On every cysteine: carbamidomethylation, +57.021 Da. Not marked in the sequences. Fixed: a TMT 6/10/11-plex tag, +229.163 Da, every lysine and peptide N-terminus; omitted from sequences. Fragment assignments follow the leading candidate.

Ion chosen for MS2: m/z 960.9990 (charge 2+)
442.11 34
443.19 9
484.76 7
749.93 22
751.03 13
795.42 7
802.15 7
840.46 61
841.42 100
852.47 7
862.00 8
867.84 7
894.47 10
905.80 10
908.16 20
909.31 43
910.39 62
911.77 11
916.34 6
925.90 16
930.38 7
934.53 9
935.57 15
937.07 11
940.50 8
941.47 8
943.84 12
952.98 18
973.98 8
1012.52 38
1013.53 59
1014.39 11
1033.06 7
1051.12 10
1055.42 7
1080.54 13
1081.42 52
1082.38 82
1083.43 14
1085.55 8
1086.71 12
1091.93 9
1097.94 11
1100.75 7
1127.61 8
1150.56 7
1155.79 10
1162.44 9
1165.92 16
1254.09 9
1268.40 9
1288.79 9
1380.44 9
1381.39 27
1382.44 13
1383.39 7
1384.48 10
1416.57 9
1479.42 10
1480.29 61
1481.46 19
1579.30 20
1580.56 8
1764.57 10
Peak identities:
m/z 442.11: y4
m/z 840.46: y7
m/z 1012.52: y9
m/z 1127.61: y10
m/z 909.31: b6
m/z 1081.42: b8
m/z 952.98: parent-17^2
m/z 443.19: y4 M+1
Interpretation: LYCGADGDWLVPLGR
Certainty: strong, 90%
Other candidates: none
Chemical formula: C84[13C]4H134N21[15N]O24S; Share of listed intensity explained: 22%; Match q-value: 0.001; Precursor neutral mass: 1919.983 Da; Order not shown by the fragments: L1-A5, G7-D8, W9-V11, P12-R15

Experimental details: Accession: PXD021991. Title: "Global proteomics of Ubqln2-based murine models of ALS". Species in the dataset: Homo sapiens and Mus musculus. The digesting enzyme was trypsin. For these spectra the fragmentation method was CID. The fragment scans are low resolution (about ±0.5 m/z).